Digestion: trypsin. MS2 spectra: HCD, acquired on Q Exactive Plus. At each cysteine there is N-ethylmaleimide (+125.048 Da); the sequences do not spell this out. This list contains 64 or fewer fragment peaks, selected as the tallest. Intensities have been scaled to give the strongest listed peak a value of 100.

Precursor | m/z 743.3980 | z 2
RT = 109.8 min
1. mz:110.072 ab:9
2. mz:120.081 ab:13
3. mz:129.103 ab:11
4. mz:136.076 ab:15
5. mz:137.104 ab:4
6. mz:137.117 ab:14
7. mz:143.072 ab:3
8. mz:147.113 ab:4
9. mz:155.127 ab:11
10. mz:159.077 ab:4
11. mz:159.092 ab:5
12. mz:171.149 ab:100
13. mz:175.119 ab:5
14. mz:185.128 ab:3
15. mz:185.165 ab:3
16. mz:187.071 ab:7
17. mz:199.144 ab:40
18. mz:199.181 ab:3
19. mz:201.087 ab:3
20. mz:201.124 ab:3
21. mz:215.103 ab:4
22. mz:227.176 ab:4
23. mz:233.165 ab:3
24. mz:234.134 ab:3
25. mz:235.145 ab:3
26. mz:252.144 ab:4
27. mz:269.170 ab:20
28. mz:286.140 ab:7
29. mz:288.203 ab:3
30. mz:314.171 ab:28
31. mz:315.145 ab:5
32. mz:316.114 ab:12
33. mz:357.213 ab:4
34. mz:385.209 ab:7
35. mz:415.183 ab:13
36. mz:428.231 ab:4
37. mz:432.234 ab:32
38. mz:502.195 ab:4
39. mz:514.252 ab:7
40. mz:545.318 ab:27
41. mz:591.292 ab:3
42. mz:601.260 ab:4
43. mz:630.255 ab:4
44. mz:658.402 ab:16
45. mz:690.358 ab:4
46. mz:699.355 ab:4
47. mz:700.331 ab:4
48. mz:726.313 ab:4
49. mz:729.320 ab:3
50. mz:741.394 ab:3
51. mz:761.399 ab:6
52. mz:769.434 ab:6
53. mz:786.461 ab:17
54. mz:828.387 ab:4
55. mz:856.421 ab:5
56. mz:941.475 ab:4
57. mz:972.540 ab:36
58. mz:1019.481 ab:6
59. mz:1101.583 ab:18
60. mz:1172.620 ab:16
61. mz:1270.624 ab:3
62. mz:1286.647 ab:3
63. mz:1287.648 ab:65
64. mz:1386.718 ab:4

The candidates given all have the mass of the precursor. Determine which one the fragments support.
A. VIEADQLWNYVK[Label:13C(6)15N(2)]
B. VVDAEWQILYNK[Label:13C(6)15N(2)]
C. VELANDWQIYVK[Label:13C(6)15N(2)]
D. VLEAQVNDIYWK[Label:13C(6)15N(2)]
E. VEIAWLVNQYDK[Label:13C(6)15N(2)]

The answer is VVDAEWQILYNK[Label:13C(6)15N(2)], option B. The matched b and y ions number 2 for A, 18 for B, 4 for C, 2 for D and 2 for E.

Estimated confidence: secure, 99%
Fragment assignments: immonium Y = 136.076, y_1-H2O+ = 137.117, y_1+ = 155.127, int(DA-CO) = 159.077, immonium W = 159.092, a_2+ = 171.149, int(DA) = 187.071, b_2+ = 199.144, int(IL-CO) = 199.181, int(AE) = 201.087, int(VD) = 215.103, int(IL) = 227.176, y_2-NH3+ = 252.144, y_2+ = 269.170, int(VDA) = 286.140, b_3+ = 314.171, int(WQ) = 315.145, int(DAE) = 316.114, a_4+ = 357.213, b_4+ = 385.209, int(VDAE) = 415.183, int(WQI) = 428.231, y_3+ = 432.234, int(DAEW) = 502.195, b_5+ = 514.252, y_4+ = 545.318, y_5+ = 658.402, b_6+ = 700.331, y_6-NH3+ = 769.434, y_6+ = 786.461, b_7+ = 828.387, b_8+ = 941.475, y_7+ = 972.540, y_8+ = 1101.583, y_9+ = 1172.620, y_10-NH3+ = 1270.624, y_10+ = 1287.648, y_11+ = 1386.718